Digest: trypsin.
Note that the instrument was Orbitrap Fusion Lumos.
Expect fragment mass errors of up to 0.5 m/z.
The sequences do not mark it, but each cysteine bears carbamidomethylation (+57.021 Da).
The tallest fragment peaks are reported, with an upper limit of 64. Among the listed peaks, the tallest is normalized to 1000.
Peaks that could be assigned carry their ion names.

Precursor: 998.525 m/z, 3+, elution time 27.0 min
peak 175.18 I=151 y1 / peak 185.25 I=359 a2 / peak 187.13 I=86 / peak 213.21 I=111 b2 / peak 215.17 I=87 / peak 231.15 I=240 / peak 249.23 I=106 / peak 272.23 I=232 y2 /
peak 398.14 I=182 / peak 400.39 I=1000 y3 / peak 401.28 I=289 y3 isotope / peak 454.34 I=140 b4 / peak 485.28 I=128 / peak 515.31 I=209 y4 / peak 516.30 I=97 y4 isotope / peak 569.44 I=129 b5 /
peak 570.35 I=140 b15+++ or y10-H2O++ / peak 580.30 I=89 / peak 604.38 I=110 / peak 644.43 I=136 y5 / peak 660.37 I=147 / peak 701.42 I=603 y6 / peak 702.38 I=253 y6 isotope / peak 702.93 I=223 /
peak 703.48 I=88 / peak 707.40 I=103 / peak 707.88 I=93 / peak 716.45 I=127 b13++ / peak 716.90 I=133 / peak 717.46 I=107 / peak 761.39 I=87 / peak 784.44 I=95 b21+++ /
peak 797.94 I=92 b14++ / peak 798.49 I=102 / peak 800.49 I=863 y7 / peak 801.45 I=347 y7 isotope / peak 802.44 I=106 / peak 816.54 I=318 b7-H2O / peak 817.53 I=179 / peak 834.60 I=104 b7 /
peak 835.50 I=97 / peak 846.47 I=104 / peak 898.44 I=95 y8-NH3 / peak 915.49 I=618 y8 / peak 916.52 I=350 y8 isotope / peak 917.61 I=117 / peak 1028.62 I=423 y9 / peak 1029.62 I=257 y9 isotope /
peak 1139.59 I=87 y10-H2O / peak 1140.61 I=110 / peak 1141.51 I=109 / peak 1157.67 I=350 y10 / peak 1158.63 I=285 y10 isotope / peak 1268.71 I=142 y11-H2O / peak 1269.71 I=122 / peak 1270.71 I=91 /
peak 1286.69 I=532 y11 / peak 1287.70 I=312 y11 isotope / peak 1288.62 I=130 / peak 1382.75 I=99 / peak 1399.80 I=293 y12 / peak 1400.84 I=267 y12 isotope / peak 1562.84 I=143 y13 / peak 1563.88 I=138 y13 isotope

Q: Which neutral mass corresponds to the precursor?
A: Take the m/z, subtract 1.00728, multiply what remains by 3, and you get 2992.553 Da.

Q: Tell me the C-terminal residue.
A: R (arginine).

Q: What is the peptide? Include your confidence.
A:
  IVKIDKHPNADSLYLEEIDVGEDKPR: very high, 99%

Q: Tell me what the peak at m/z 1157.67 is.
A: At m/z 1157.67: y10, corresponding to the last 10 residues (EIDVGEDKPR), charge 1+.

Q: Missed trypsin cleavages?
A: The sequence shows 2: after K3 and K6.